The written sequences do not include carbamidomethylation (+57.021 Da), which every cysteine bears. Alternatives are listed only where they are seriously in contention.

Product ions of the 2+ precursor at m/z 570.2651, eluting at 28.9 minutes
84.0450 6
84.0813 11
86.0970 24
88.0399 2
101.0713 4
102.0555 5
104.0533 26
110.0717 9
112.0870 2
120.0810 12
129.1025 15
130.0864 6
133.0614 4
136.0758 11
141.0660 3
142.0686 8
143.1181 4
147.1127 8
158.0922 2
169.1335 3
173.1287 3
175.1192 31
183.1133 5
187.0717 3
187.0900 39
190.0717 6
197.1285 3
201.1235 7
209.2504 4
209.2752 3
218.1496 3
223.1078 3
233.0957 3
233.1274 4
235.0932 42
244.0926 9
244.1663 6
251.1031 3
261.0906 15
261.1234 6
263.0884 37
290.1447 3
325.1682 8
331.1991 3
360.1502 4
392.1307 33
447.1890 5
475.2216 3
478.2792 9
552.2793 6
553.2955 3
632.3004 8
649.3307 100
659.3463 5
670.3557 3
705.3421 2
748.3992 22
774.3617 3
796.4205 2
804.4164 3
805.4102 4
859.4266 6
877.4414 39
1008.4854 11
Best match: MMEVPYVDR [99%]
Molecular formula: C49H78N12O15S2; Calculated monoisotopic mass: 1138.5151 Da; Bond coverage: 7 of 8; Neutral mass: 1138.516 Da; Order not shown by the fragments: Y6-V7
Fragment assignments: 649.3307 = y5; 235.0932 = a2; 877.4414 = y7; 263.0884 = b2; 392.1307 = b3; 175.1192 = y1; 104.0533 = Imm-M; 748.3992 = y6; 261.0906 = internal-ME; 1008.4854 = y8; 136.0758 = Imm-Y; 325.1682 = y5++; 632.3004 = y5-NH3; 84.0450 = Imm-E-H2O; 261.1234 = internal-PY; 859.4266 = y7-H2O; 552.2793 = y4; 102.0555 = Imm-E; 233.1274 = internal-PY-CO; 475.2216 = internal-PYVD; 233.0957 = internal-ME-CO; 169.1335 = internal-VP-CO; 290.1447 = y2; 197.1285 = internal-VP; 158.0922 = y1-NH3; 88.0399 = Imm-D; 112.0870 = Imm-R-NH3

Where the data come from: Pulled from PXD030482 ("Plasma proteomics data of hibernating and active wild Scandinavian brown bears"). Sample origin: Ursus arctos arctos. Sample details: material: blood plasma (EDTA); extract: 50K MWCO filter permeate. The digestion used trypsin. Tandem mass spectra were obtained on Q Exactive HF by means of HCD fragmentation.